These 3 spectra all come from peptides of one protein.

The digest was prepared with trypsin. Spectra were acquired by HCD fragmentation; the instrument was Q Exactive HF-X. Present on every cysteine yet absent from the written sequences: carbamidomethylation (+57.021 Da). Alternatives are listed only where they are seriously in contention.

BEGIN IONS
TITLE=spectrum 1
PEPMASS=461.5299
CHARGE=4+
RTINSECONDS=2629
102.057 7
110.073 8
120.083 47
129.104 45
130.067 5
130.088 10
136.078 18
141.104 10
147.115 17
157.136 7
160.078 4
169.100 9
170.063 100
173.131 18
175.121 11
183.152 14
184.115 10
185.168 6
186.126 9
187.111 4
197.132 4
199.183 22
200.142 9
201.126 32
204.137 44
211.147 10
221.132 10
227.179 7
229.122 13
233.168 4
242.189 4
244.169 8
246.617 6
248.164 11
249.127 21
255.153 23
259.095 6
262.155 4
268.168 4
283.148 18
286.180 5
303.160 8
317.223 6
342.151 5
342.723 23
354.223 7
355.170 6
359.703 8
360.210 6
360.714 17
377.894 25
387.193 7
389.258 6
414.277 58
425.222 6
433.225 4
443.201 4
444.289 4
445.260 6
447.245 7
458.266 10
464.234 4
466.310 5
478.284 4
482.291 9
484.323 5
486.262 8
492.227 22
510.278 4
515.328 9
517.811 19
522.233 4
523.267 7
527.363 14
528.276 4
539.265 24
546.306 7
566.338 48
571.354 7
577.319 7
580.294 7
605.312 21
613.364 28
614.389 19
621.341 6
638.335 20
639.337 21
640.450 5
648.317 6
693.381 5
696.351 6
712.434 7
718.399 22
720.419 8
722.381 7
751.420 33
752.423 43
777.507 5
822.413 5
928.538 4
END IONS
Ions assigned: y1 +K at 147.115, y2 +G at 204.137, y3 +I at 317.223, y4 +P at 414.277, y5 +I at 527.363, y6 +I at 640.450, y7 +H at 777.507, y7++ at 389.258, y9++ +GE at 482.291, y10++ +A at 517.811, y11++ +P at 566.338, y11+++ at 377.894, b2 +LL at 227.179, b4 +KE at 484.323, b5 +E at 613.364, b6 +V at 712.434, y1-H2O at 129.104, y1-NH3 at 130.088, y2-H2O at 186.126, y2-NH3 at 187.111, b4-H2O at 466.310, a2 at 199.183, int VPA at 268.168, int KEE at 387.193, int KEEV at 486.262, int PAGEH at 492.227, int PAGEHI at 605.312, imm(E) at 102.057, imm(H) at 110.073
Peptide call: LLKEEVPAGEHIIPIGK
Estimated confidence: very high

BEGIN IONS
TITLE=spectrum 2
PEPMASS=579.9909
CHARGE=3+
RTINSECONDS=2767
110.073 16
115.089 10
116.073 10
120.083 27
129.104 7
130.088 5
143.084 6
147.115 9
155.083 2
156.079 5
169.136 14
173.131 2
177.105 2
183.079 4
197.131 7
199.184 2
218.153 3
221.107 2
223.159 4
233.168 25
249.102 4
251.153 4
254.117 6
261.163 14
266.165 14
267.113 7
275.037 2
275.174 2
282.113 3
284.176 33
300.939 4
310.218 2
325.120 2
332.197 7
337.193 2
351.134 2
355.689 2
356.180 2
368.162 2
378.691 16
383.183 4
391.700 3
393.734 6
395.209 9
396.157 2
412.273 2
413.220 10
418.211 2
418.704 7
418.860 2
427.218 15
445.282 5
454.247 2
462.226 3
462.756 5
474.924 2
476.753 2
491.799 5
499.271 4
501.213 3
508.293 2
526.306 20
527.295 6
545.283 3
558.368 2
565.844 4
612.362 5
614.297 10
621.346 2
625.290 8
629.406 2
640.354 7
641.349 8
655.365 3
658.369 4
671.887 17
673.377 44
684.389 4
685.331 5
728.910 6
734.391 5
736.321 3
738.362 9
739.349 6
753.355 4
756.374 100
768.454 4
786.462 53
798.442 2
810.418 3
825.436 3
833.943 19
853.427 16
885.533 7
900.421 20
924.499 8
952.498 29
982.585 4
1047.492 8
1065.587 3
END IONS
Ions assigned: y1 +K at 147.115, y2 +H at 284.176, y3 +E at 413.220, y4 +L at 526.306, y5 +F at 673.377, y5++ at 337.193, y6 +L at 786.462, y6++ at 393.734, y7 +V at 885.533, y8 +P at 982.585, y8++ at 491.799, y13++ at 798.442, b2 +AA at 143.084, b4 +IR at 412.273, b6 +DN at 641.349, b7 +D at 756.374, b7++ at 378.691, b8 +P at 853.427, b8++ at 427.218, b9 +V at 952.498, b9++ at 476.753, b10 +L at 1065.587, y1-H2O at 129.104, y1-NH3 at 130.088, y2-H2O at 266.165, y3-H2O at 395.209, y4-H2O at 508.293, y5-H2O at 655.365, y6-H2O at 768.454, b7-H2O at 738.362, b7-NH3 at 739.349, b8-H2O++ at 418.211, b8-NH3++ at 418.704, a2 at 115.089, a8 at 825.436, a9 at 924.499, int PV-CO at 169.136, int PV at 197.131, int EH-H2O at 249.102, int EH at 267.113, int PVL at 310.218, int IRDN at 499.271, int RDND at 501.213, imm(H) at 110.073, imm(F) at 120.083
Peptide call: AAIRDNDPVLFLEHK
Estimated confidence: very high
Looks chimeric with: IFFQYGEEK, 2+, precursor 580.79. Ions: b2 at 261.163, y4 at 462.226, y5 at 625.290, y6 at 753.355, y7 at 900.421, y8 at 1047.492

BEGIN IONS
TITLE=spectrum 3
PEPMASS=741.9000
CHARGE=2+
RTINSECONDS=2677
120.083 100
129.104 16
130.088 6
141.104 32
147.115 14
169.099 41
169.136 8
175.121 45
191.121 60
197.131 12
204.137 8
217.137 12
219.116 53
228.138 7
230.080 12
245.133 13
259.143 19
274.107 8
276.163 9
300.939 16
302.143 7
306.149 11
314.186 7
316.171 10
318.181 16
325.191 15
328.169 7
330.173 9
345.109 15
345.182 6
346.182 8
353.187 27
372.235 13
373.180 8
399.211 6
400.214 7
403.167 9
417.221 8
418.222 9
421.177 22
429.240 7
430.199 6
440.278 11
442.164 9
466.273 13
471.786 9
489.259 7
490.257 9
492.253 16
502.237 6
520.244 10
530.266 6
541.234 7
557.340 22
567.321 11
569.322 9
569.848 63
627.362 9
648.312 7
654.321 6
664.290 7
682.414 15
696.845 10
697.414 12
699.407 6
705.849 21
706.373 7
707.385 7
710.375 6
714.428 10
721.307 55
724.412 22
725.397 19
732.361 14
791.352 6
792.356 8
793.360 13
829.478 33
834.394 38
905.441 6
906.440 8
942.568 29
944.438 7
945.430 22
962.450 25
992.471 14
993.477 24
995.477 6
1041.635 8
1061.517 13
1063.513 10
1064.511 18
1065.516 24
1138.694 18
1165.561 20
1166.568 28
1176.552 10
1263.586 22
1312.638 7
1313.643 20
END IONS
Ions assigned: y1 +R at 175.121, y3 +HK at 440.278, y4 +E at 569.322, y5 +L at 682.414, y6 +F at 829.478, y7 +L at 942.568, y7++ at 471.786, y8 +V at 1041.635, y9 +P at 1138.694, y9++ at 569.848, y10++ +D at 627.362, b2 +DN at 230.080, b3 +D at 345.109, b4 +P at 442.164, b5 +V at 541.234, b6 +L at 654.321, imm(F) at 120.083
Peptide call: DNDPVLFLEHKR
Estimated confidence: very high

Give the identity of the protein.
Alpha-ketoacid dehydrogenase subunit beta (CNY62_01965, A0A1D2K762, Brochothrix thermosphacta).

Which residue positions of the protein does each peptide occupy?
AAIRDNDPVLFLEHK (160-174), DNDPVLFLEHKR (164-175), LLKEEVPAGEHIIPIGK (179-195).

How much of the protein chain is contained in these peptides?
Of the 327 residues in the protein, the peptides cover 33, or 10%.